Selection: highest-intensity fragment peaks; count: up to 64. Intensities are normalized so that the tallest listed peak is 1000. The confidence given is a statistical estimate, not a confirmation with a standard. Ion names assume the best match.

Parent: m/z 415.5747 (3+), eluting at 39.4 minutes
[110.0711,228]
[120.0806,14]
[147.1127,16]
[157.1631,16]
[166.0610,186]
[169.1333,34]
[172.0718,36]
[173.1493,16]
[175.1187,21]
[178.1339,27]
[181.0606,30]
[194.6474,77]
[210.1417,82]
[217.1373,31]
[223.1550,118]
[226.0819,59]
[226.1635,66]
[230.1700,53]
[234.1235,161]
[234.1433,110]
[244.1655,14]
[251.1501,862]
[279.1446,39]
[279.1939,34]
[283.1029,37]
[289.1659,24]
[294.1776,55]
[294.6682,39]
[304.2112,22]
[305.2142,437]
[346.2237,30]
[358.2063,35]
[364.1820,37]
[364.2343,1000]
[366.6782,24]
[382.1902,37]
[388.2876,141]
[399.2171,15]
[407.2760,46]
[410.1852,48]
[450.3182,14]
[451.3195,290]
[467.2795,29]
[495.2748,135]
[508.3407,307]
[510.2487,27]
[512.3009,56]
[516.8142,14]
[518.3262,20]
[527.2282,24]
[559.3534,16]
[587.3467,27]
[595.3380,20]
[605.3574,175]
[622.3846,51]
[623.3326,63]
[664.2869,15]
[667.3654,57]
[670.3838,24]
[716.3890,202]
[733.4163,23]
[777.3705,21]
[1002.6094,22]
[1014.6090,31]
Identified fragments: imm. H at 110.0711; int(NG) at 172.0718; a2 at 223.1550; y1++ at 226.1635; b2 at 251.1501; intact tag at 305.2142; b3-H2O at 346.2237; b3 at 364.2343; int(HLM) at 382.1902; y1 at 451.3195; a4 at 467.2795; b4 at 495.2748; y2 at 508.3407; int(HLMQ) at 510.2487; a5 at 595.3380; y3-NH3 at 605.3574; y3 at 622.3846; b5 at 623.3326; y4-NH3 at 733.4163; b7-NH3 at 777.3705
Peptide call: IHLMQNGK[+304.2071] [very high]
Mods: a TMTpro tag on K8
Elemental formula: C48[13C]7H94N14[15N]2O14S
Calculated mass: 1243.7032 Da
Precursor mass error: -0.7 ppm
Matched intensity: 66%
Bonds covered: 6 of 7
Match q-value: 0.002
Order not fixed by the main ion series: I1-H2

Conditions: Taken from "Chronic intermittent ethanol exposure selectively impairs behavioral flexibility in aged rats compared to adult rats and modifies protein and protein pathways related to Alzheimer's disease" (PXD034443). Sample species: Rattus norvegicus. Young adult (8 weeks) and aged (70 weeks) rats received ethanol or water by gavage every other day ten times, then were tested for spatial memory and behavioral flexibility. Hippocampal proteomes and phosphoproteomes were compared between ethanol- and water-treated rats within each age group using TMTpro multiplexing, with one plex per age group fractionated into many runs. Sample details: material: hippocampus; time: young adult (8 weeks old at start); extract: phosphopeptide enrichment; tmt mix: ethanol gavage and water gavage rats; fraction: 10. Proteins were cut into peptides with trypsin. Mass spectrometer used: Q Exactive HF.